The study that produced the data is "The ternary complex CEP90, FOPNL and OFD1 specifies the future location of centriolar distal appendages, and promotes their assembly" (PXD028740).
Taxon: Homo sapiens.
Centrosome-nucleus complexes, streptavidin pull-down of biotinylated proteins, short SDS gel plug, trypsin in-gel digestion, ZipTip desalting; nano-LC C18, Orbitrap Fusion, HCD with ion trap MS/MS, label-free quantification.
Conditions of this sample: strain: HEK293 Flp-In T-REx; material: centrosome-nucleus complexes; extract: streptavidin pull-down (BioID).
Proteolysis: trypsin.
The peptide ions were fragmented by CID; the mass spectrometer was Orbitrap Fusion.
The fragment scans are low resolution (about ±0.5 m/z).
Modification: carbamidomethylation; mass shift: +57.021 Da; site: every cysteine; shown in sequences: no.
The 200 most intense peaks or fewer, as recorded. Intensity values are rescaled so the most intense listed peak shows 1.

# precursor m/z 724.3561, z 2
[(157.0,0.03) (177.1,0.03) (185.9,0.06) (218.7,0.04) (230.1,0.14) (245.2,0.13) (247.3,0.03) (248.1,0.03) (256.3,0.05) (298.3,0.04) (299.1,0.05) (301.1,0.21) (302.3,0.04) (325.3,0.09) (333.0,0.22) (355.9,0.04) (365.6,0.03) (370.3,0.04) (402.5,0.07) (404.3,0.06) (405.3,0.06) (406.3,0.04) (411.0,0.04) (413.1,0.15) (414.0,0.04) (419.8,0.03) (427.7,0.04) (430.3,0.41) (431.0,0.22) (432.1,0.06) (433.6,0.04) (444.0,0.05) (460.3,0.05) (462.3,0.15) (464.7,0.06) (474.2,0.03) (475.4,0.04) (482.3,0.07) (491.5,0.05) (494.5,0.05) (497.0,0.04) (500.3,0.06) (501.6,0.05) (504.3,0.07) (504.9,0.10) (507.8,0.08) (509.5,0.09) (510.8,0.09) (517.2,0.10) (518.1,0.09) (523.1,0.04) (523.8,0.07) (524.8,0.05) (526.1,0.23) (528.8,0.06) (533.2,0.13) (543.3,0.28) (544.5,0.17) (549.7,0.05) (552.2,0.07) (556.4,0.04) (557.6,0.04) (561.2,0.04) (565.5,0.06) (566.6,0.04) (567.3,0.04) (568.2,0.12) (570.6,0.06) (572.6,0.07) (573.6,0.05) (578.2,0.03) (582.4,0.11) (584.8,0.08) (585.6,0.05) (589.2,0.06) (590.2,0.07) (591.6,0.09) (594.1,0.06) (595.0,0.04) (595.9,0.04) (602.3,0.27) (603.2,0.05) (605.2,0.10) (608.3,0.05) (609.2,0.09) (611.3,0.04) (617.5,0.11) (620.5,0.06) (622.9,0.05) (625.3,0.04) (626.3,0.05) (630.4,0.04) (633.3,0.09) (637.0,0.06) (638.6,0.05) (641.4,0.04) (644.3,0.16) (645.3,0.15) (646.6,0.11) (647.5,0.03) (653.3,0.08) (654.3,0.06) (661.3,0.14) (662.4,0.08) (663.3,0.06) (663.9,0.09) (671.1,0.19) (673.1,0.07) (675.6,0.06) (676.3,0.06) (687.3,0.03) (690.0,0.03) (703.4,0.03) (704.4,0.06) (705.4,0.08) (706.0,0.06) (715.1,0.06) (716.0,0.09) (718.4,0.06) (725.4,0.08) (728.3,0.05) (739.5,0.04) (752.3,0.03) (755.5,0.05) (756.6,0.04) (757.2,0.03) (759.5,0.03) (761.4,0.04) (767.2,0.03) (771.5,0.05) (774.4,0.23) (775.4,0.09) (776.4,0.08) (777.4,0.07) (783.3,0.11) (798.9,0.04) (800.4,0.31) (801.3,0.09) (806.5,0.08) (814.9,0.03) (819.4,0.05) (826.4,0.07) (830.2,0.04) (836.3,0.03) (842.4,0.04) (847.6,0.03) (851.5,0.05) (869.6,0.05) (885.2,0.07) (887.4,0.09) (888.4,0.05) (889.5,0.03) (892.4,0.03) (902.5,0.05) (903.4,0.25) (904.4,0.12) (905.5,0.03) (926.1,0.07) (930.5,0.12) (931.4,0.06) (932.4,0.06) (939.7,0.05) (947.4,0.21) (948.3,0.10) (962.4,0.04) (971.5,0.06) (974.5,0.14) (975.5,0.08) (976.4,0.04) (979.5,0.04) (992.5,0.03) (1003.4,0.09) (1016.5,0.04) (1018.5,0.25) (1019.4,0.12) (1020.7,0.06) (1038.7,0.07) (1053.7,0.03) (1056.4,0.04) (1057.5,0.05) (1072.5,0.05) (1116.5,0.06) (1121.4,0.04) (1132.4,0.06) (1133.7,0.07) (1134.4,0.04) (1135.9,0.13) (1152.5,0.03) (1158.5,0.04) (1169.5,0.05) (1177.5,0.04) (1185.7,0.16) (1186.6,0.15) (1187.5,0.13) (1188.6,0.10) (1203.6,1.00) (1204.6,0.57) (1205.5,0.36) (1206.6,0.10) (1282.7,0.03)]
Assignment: DNAELQEFANAIL (0.99)
Molecular formula: C63H98N16O23; Theoretical neutral mass: 1446.6991 Da; Intensity explained: 26%; Backbone bonds with an ion: 7 of 12; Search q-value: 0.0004; Organism: Homo sapiens; Specificity: one end was not made by the enzyme
Fragment annotation: 230.1 [b2] | 245.2 [y2] | 301.1 [b3] | 413.1 [b4-NH3] | 414.0 [b4-NH3 isotope] | 430.3 [y4] | 543.3 [b5] | 653.3 [b6-H2O] | 759.5 [y7-H2O] | 783.3 [b7-NH3] | 800.4 [b7] | 801.3 [b7 isotope] | 887.4 [y8-H2O] | 930.5 [b8-NH3] | 931.4 [b8-NH3 isotope] | 947.4 [b8] | 948.3 [b8 isotope] | 1018.5 [b9 or y9] | 1203.6 [b11] | 1204.6 [b11 isotope]